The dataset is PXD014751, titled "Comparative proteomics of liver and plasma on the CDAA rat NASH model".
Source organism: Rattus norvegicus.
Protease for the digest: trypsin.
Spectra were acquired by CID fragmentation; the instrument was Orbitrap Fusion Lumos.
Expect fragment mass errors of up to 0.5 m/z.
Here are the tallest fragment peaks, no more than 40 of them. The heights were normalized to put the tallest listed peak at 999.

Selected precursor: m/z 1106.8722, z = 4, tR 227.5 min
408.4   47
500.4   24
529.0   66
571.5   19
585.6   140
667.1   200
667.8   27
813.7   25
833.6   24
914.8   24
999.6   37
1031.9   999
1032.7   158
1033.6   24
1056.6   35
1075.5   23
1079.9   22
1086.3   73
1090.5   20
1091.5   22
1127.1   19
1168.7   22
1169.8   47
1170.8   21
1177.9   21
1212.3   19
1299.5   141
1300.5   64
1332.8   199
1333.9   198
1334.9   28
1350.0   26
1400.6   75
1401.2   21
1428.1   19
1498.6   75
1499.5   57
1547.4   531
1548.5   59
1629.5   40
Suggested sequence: [+229.1629]-K[+229.1629]IDIAGIYPPVTTPFTATAEVDYGK[+229.1629]LEENLNK[+229.1629] (confidence 0.90)
Elemental formula: C192[13C]16H331N41[15N]4O59; Theoretical neutral mass: 4423.4702 Da; Source protein: 4-hydroxy-2-oxoglutarate aldolase, mitochondrial (Hoga1, A6JHA2); Organism: Rattus norvegicus; Precursor neutral mass: 4423.460 Da; Stretches of unproven order: K1-D3, I4-A5, P9-V11, P14-D22, Y23-K32
Assigned peaks:
408.4   47 b3²⁺
500.4   24 b5²⁺
529.0   66 b6²⁺
571.5   19 unassigned
585.6   140 b7²⁺
667.1   200 b8²⁺
667.8   27 unassigned
813.7   25 b11²⁺
833.6   24 y10²⁺
914.8   24 unassigned
999.6   37 b5
1031.9   999 y24³⁺
1032.7   158 unassigned
1033.6   24 unassigned
1056.6   35 b6
1075.5   23 unassigned
1079.9   22 unassigned
1086.3   73 unassigned
1090.5   20 unassigned
1091.5   22 unassigned
1127.1   19 unassigned
1168.7   22 unassigned
1169.8   47 b7
1170.8   21 b7 isotope
1177.9   21 unassigned
1212.3   19 unassigned
1299.5   141 y19²⁺
1300.5   64 unassigned
1332.8   199 b8
1333.9   198 b8 isotope
1334.9   28 unassigned
1350.0   26 y20²⁺
1400.6   75 y21²⁺
1401.2   21 unassigned
1428.1   19 unassigned
1498.6   75 unassigned
1499.5   57 unassigned
1547.4   531 unassigned
1548.5   59 unassigned
1629.5   40 unassigned